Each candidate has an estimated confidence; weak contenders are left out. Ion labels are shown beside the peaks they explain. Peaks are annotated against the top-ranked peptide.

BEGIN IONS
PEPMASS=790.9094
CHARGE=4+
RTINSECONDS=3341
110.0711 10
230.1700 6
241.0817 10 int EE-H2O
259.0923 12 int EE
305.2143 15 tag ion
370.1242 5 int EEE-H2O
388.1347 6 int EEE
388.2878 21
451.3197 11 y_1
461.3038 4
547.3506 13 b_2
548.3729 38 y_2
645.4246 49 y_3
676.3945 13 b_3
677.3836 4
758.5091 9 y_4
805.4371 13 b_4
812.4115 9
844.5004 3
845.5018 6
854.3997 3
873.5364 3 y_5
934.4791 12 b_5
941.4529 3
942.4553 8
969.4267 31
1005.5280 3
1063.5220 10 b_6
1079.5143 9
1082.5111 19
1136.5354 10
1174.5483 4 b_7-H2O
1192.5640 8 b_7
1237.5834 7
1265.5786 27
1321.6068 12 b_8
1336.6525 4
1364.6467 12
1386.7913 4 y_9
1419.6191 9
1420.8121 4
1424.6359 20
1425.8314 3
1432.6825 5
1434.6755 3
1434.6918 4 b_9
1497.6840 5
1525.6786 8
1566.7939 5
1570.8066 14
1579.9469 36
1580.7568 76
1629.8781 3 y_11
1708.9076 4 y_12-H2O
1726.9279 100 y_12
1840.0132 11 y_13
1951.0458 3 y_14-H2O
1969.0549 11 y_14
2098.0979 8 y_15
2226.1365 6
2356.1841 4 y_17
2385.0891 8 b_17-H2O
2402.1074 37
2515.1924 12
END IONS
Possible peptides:
#1 NK(tmtpro)EEEEEEIPNEIREDDLPPK(tmtpro) (prob. 99%)
Modifications: a TMTpro tag on K2 and a TMTpro tag on K21
Calculated mass: 3159.6069 Da
Precursor error: +0.5 ppm
Matched intensity: 48%
Protein: Immunoglobulin superfamily member 11 (Igsf11, Q5U2P2)
Location: 272-292
Precursor neutral mass: 3159.608 Da
Residues whose order the peaks leave open: N1-K2, N11-E12, I13-D16

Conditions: Sample organism: Rattus norvegicus. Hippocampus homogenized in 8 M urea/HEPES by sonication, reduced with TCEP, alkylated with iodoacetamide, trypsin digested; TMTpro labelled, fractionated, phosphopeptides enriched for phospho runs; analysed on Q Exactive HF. Sample conditions: material: hippocampus; time: young adult (8 weeks old at start); tmt mix: ethanol gavage and water gavage rats; fraction: 24. The enzyme used for digestion was trypsin. The spectra were recorded on Q Exactive HF.